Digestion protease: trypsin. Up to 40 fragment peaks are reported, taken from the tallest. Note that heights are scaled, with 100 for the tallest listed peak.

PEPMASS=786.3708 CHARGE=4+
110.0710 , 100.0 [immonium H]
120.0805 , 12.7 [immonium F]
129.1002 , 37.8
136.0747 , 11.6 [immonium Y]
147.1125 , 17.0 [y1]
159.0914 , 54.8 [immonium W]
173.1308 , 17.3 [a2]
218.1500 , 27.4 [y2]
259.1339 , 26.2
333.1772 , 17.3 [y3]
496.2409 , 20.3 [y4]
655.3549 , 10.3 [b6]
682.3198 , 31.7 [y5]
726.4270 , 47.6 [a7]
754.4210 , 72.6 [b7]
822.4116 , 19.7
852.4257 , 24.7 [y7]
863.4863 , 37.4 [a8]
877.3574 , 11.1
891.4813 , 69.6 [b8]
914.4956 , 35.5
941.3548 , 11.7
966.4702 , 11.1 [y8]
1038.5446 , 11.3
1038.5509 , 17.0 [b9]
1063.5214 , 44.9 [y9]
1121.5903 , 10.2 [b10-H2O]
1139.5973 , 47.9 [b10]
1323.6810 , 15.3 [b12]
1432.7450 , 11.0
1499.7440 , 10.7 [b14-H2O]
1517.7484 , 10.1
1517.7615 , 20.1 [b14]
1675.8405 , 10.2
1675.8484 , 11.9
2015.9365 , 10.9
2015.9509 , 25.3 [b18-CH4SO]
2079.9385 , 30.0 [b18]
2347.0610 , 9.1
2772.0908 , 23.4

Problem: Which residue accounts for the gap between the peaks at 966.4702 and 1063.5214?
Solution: The gap amounts to 97.0512; the matching residue is proline (P) at residue mass 97.0528.

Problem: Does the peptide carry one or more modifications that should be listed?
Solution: Affirmative: oxidation on M16.

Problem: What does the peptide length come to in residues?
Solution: Peptide length = 27 residues.

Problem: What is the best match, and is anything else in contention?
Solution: SLNRPSVHFTPSHGWM(+15.99)NDPNGLWYDAK
Estimated confidence: 90%
Not ruled out: SLNRPSVHFTPSHGW(+15.99)MNDPNGLWYDAK 10%
Too few site-determining ions to place the modification firmly.

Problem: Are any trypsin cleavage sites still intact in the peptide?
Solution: No, none.

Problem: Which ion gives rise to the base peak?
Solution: Peak m/z 110.0710 -> immonium H: the immonium ion of histidine.

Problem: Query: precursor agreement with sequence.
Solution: The calculated m/z equals 786.3702; accordingly, the error equals +0.8 ppm.

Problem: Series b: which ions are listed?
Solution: b6, b7, b8, b9, b10, b12, b14 and b18.